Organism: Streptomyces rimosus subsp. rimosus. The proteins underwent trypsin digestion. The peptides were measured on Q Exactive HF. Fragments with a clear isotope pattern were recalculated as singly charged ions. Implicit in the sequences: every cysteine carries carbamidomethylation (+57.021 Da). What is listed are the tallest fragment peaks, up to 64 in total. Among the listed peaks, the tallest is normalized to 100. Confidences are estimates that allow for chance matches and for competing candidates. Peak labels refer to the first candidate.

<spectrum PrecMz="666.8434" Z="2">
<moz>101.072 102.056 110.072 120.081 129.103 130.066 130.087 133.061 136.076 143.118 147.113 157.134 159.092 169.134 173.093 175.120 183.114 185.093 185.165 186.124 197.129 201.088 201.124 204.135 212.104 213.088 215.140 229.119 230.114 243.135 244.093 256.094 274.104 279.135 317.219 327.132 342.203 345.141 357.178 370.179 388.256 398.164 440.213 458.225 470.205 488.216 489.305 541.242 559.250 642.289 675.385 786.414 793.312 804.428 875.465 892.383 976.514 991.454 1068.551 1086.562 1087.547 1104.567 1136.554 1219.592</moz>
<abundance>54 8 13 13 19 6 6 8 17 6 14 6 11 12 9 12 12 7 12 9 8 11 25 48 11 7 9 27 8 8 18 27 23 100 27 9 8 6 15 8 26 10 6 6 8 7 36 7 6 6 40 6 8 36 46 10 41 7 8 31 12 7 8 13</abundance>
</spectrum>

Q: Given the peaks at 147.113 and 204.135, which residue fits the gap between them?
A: The gap amounts to 57.022; the matching residue is glycine (G) at residue mass 57.021.

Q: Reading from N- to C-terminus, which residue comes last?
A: Lysine, symbol K.

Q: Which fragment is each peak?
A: y1 = 147.113, y2 = 204.135, y3 = 317.219, y4 = 388.256, y5 = 489.305, y6 = 675.385, y7 = 804.428, y8 = 875.465, y9 = 976.514, y10 = 1104.567, y11 = 1219.592, b2 = 229.119, b3 = 357.178, b4 = 458.225, y1-H2O = 129.103, y1-NH3 = 130.087, y2-H2O = 186.124, y7-H2O = 786.414, y10-H2O = 1086.562, y10-NH3 = 1087.547, b4-H2O = 440.213, a2 = 201.124, internal TA = 173.093, internal AE = 201.088, internal QT-H2O = 212.104, internal QT = 230.114, internal DQ = 244.093, internal DQT-H2O = 327.132, internal DQT = 345.141, internal TAEW = 488.216, Imm-Q = 101.072, Imm-E = 102.056, Imm-W = 159.092

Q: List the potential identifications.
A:
1. LDQTAEWTALGK (99%)

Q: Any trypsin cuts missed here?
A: Zero missed sites.

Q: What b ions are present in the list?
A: b2, b3 and b4.

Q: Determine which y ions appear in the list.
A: y1, y2, y3, y4, y5, y6, y7, y8, y9, y10 and y11.

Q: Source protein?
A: Glucose-6-phosphate isomerase (pgi, A0ABY3Z9F7), residues 8 to 19.